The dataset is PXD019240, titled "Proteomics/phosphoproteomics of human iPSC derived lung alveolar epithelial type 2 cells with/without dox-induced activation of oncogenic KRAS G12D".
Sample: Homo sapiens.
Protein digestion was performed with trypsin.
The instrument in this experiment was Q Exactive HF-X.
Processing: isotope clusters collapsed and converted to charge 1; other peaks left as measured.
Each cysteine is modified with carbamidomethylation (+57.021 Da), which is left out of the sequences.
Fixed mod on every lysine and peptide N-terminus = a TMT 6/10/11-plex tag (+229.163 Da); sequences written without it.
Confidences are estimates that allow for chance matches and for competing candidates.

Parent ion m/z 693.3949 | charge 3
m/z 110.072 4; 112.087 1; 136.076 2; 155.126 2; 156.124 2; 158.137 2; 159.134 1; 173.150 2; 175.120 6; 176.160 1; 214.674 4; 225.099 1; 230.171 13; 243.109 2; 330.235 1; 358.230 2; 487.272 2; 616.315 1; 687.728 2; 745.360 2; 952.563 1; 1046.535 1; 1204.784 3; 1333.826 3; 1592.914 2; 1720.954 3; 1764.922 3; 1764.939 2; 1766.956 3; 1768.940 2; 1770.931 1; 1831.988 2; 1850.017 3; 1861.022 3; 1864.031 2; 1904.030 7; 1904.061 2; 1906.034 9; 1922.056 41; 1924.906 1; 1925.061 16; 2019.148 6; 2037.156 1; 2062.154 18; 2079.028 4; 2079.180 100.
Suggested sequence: QEEEESVKKER, probability 0.90
Calculated mass: 2077.1624 Da
Precursor mass error: +0.2 ppm
Matched intensity: 14%
Bond coverage: 6 of 10
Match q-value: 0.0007
Species: Homo sapiens
Order not fixed by the main ion series: S6-E10
Ion assignments: 175.120: y1 | 1204.784: y6 | 1333.826: y7 | 1720.954: y10 | 358.230: b1 | 487.272: b2 | 616.315: b3 | 745.360: b4 | 1904.061: b10 | 330.235: a1 | 687.728: parent-NH3+++ | 112.087: imm. R-NH3 | 230.171: tag ion